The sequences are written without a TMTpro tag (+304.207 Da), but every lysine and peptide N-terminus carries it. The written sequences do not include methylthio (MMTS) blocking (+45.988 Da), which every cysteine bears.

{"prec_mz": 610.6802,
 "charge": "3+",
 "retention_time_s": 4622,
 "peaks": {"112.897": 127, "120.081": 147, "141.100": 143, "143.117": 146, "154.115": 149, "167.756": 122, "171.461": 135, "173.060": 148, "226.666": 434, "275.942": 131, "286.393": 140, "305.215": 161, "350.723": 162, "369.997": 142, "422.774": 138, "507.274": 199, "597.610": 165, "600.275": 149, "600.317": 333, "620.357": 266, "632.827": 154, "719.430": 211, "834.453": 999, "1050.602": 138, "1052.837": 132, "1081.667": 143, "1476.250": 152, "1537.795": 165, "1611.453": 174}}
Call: DSLVDIIGICK, 99%
Chemical formula: C68[13C]14H142N14[15N]4O23S2; Theoretical neutral mass: 1829.0288 Da; Species: Homo sapiens; Neutral mass: 1829.019 Da; Order taken from the database: D1-S2, I6-I9, C10-K11
What each peak is: {"b5": 834.453, "y2": 600.317, "b3": 620.357, "b4": 719.430, "b2": 507.274, "tag ion": 305.215}

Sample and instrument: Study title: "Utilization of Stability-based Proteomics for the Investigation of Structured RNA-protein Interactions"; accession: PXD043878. Sample species: Homo sapiens. Sample conditions: strain: LNCaP; material: nuclear lysate. The digesting enzyme was trypsin. Mass spectrometer Orbitrap Exploris 480, fragmentation HCD.